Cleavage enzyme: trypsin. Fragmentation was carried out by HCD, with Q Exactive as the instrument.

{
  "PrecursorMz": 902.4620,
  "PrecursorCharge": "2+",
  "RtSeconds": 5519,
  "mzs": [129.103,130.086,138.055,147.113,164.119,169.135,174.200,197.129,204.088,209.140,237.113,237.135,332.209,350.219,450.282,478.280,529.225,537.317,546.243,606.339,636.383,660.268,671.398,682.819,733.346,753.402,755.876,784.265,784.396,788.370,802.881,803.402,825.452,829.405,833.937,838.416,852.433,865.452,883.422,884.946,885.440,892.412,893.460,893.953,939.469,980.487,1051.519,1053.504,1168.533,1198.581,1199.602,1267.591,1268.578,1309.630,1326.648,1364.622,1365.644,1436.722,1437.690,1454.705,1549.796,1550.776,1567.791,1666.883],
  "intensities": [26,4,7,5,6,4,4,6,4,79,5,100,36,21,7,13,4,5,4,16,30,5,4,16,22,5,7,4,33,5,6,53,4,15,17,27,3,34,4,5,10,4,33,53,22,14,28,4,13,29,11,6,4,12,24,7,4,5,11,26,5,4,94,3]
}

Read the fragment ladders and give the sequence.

Converting the precursor at m/z 902.4620 (2+) to neutral mass gives 1802.909 Da.

In the y series, reading runs from the C-terminus and begins at water plus a proton (19.018):
y1 147.113: +128.095 = K
y3 450.282: +303.169 = a gap that could be F + R
y4 537.317: +87.035 = S
y5 636.383: +99.066 = V
y7 865.452: +229.069 = a gap that could be D + N
y8 980.487: +115.035 = D
y9 1051.519: +71.032 = A
y10 1198.581: +147.062 = F
y11 1326.648: +128.067 = Q
y12 1454.705: +128.057 = Q
y13 1567.791: +113.086 = L/I
Subtracting the last y ion from MH+: 236.13 = a gap that could be H + V

From a start of one proton (1.007), the b ions read from the N-terminal end:
b2 237.135: +236.128 = a gap that could be H + V
b3 350.219: +113.084 = L/I
b4 478.280: +128.061 = Q
b5 606.339: +128.059 = Q
b6 753.402: +147.063 = F
b ion 939.469: +186.067 = a gap that could be W, or A + D, or E + G
b ion 1053.504: +114.035 = N
b ion 1168.533: +115.029 = D
b ion 1267.591: +99.058 = V

Result: [236.128 Da]LQQFADNDVS[303.169 Da]K, incomplete where a mass is shown. Read L as L or I.

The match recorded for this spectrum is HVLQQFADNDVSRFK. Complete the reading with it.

236.128 Da is HV, whose residues add up to 236.127.
303.169 Da is RF, whose residues add up to 303.170.
Total: 1802.906 Da calculated, 1802.909 Da from the precursor.

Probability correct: 99%
Labelled peaks:
  147.113 y1 +K
  450.282 y3 +RF
  537.317 y4 +S
  636.383 y5 +V
  865.452 y7 +ND
  980.487 y8 +D
  1051.519 y9 +A
  1198.581 y10 +F
  1326.648 y11 +Q
  1454.705 y12 +Q
  1567.791 y13 +L
  784.396 y13²⁺
  1666.883 y14 +V
  833.937 y14²⁺
  237.135 b2 +HV
  350.219 b3 +L
  478.280 b4 +Q
  606.339 b5 +Q
  753.402 b6 +F
  939.469 b8 +AD
  1053.504 b9 +N
  1168.533 b10 +D
  1267.591 b11 +V
  755.876 b13²⁺ +SR
  829.405 b14²⁺ +F
  129.103 y1-H2O
  130.086 y1-NH3
  1309.630 y11-NH3
  1437.690 y12-NH3
  1549.796 y13-H2O
  1550.776 y13-NH3
  332.209 b3-H2O
  209.140 a2
  893.460 p-H2O²⁺
  893.953 p-NH3²⁺